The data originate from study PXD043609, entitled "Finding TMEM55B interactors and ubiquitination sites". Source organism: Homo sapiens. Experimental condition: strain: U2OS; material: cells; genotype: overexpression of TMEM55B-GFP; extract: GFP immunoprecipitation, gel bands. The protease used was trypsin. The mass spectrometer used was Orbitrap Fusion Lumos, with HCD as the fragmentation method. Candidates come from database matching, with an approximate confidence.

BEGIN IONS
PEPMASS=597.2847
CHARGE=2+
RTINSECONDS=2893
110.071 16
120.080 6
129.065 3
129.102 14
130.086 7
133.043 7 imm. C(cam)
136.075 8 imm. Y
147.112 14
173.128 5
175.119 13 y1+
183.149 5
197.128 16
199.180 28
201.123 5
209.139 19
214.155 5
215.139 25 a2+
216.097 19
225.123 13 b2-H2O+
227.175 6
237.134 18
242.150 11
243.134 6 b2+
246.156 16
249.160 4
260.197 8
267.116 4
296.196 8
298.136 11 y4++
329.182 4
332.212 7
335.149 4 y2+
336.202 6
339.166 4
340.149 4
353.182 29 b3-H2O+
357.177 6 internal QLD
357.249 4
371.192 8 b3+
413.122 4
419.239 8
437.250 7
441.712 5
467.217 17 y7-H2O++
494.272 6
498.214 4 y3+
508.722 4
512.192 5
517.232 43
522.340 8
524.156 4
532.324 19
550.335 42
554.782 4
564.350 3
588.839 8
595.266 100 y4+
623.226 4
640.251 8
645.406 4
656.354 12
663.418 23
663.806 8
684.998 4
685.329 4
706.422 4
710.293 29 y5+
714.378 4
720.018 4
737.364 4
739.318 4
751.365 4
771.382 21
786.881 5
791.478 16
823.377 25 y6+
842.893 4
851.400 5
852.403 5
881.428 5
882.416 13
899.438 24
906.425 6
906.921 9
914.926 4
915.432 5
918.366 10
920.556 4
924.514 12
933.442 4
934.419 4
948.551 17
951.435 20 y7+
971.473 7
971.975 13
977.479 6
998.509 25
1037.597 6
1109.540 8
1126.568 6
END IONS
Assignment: EIQLDPYC[+57.0215]R (0.99)
Theoretical neutral mass: 1192.5547 Da
Precursor error: +0.2 ppm
Explained intensity: 29%
Backbone bonds with an ion: 7 of 8
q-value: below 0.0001
Protein: Stonin-1 (STON1, Q9Y6Q2)
Location: 321-329
Residues the ladder does not order: E1-I2